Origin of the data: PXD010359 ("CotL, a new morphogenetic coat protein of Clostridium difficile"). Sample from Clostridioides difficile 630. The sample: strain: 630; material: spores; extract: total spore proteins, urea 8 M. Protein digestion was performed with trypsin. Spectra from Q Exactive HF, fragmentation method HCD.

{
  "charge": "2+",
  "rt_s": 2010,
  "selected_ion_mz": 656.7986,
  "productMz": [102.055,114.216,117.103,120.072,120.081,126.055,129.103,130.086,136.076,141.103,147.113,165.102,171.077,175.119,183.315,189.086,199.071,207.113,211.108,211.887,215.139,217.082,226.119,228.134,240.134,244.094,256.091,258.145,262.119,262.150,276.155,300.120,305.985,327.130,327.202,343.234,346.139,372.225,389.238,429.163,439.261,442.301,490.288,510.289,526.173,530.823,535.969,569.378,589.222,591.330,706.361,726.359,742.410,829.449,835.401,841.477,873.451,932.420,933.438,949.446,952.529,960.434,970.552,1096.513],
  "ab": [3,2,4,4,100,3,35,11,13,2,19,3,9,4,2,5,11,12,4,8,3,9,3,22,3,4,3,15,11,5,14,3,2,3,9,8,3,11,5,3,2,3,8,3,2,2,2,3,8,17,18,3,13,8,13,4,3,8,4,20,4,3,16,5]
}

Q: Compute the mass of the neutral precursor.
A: It is 1311.583 Da, since (m/z − 1.00728) × 2 gives that value.

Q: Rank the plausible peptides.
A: ESFNEDTTIEK
Certainty: 99%

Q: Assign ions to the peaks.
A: 102.055 = a1 | 120.081 = imm. F | 129.103 = y1-H2O | 130.086 = y1-NH3 | 147.113 = y1 | 189.086 = a2 | 199.071 = b2-H2O | 215.139 = internal-TI | 217.082 = b2 | 244.094 = internal-NE | 258.145 = y2-H2O | 262.119 = internal-FN | 276.155 = y2 | 346.139 = b3-H2O | 389.238 = y3 | 490.288 = y4 | 589.222 = b5-H2O | 591.330 = y5 | 706.361 = y6 | 835.401 = y7 | 932.420 = y8-NH3 | 949.446 = y8 | 1096.513 = y9

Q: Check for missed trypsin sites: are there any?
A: None were missed.

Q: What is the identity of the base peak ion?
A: The peak at m/z 120.081 comes from imm. F, that is, the immonium ion of phenylalanine.

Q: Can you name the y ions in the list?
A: y1, y2, y3, y4, y5, y6, y7, y8 and y9.